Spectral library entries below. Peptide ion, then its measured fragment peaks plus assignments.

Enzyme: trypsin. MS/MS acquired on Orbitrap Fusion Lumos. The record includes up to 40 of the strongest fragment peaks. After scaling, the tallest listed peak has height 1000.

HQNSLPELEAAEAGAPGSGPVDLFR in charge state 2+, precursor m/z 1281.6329
<pre>
2562.250:399 "prec"
2544.227:167
1982.987:749 "y20"
1643.811:173 "y17"
1518.714:119 "b15"
1515.742:199
1514.759:235 "y16"
1443.715:214 "y15"
1372.679:243 "y14"
1303.564:351
1243.636:434 "y13"
1232.526:349
1172.601:333 "y12"
1145.490:120
1044.544:1000 "y10"
1027.522:139 "y10-NH3"
985.465:151
890.470:111 "y8"
822.396:109 "y17^2"
803.435:160 "y7"
693.349:241
580.284:488 "b5"
562.270:926 "b5-H2O"
552.289:444 "a5"
535.266:130
534.276:208
467.199:380 "b4"
449.186:401 "b4-H2O"
435.271:881 "y3"
380.168:215 "b3"
362.154:378 "b3-H2O"
312.130:106
274.122:274
266.124:969 "b2"
249.098:311 "b2-NH3"
248.114:130 "b2-H2O"
246.126:393
175.118:257 "y1"
155.093:268
110.071:557 "imm. H"
</pre>
ID confidence: 99%

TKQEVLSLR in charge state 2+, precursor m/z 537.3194
<pre>
972.583:114 "y8"
900.461:20
861.423:32
844.488:1000 "y7"
828.480:37
827.462:109 "y7-NH3"
826.477:120 "y7-H2O"
815.406:22
787.359:20
747.380:20
716.429:374 "y6"
627.319:63
599.332:25
587.388:153 "y5"
528.809:21 "prec-NH3^2"
528.315:19 "prec-H2O^2"
520.751:73
492.281:32
488.318:109 "y4"
448.232:52
375.234:82 "y3"
358.208:70 "b3"
340.198:23 "b3-H2O"
311.178:59
310.176:48
288.202:22 "y2"
258.108:19 "internal QE"
248.160:18
230.150:195 "b2"
227.175:23
213.123:24 "b2-NH3"
212.139:69 "b2-H2O"
195.112:21
185.128:19
175.119:88 "y1"
147.113:32
136.075:18
129.102:555
127.086:25
110.071:20
</pre>
ID confidence: 99%

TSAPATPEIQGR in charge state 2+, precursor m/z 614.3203
<pre>
1329.728:44
1039.555:59 "y10"
1028.464:86
968.515:757 "y9"
957.424:51
924.475:44
923.454:104
871.464:372 "y8"
853.452:89 "y8-H2O"
828.391:75
800.425:367 "y7"
794.411:178
782.414:102 "y7-H2O"
699.377:1000 "y6"
695.346:283
646.373:43
594.297:89
511.254:74 "b6-H2O"
493.239:50
476.264:54
475.755:118 "y9-H2O^2"
473.284:75 "y4"
305.091:53
290.080:47
270.144:174 "internal PAT"
252.133:42 "internal PAT-H2O"
242.113:134 "b3-H2O"
240.134:53 "internal APA"
227.102:43 "internal PE"
201.087:137
189.087:44 "b2"
175.119:39 "y1"
173.092:120 "internal AT"
171.076:212 "b2-H2O"
169.097:196 "internal AP"
147.113:79
141.102:92 "internal AP-CO"
133.043:74
130.086:61
129.102:194
</pre>
ID confidence: 99%